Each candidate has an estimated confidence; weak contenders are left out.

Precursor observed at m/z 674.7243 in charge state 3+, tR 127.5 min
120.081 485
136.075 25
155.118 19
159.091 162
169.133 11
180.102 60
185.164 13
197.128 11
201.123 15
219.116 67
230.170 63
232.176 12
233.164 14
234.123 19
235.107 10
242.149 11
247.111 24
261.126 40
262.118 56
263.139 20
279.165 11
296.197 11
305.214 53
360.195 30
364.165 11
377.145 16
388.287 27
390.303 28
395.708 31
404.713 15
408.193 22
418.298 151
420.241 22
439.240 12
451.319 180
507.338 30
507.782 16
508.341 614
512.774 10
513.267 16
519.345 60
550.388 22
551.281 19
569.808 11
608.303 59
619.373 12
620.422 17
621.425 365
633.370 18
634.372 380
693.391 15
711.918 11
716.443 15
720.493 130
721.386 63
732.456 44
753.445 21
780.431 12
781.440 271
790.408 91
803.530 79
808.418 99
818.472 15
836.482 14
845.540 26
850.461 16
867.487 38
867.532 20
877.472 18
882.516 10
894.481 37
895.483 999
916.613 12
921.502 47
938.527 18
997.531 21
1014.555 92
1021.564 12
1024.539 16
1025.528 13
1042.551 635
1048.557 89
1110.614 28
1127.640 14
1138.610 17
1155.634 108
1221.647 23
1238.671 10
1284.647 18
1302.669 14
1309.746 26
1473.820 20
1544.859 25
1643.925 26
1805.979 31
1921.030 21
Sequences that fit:
1) [+304.2071]-LTDFNFLM[+15.9949]VLGK[+304.2071] (confident)
Calculated mass: 2021.1517 Da
Matched intensity: 75%
Backbone bonds with an ion: 11 of 11
Order not fixed by the main ion series: none
Identified fragments: [(451.319, "y1"), (508.341, "y2"), (621.425, "y3"), (720.493, "y4"), (867.532, "y5"), (418.298, "b1"), (519.345, "b2"), (634.372, "b3"), (781.440, "b4"), (895.483, "b5"), (1042.551, "b6"), (1155.634, "b7"), (1302.669, "b8"), (803.530, "y5-CH4SO"), (916.613, "y6-CH4SO"), (877.472, "b5-H2O"), (1024.539, "b6-H2O"), (1025.528, "b6-NH3"), (1138.610, "b7-NH3"), (1238.671, "b8-CH4SO"), (390.303, "a1"), (753.445, "a4"), (867.487, "a5"), (1014.555, "a6"), (1127.640, "a7"), (219.116, "int(M[+15.9949]V-CO)"), (234.123, "int(FN-CO)"), (247.111, "int(M[+15.9949]V)"), (261.126, "int(LM[+15.9949])"), (262.118, "int(FN)"), (360.195, "int(LM[+15.9949]V)"), (377.145, "int(DFN)"), (408.193, "int(FLM[+15.9949])"), (120.081, "immonium F"), (305.214, "whole tag")]

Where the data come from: This sample is of Mus musculus origin. Experimental condition: material: chondrocytes; extract: total protein (unenriched); fraction: 01. Proteolysis: trypsin. MS used: Orbitrap Fusion Lumos.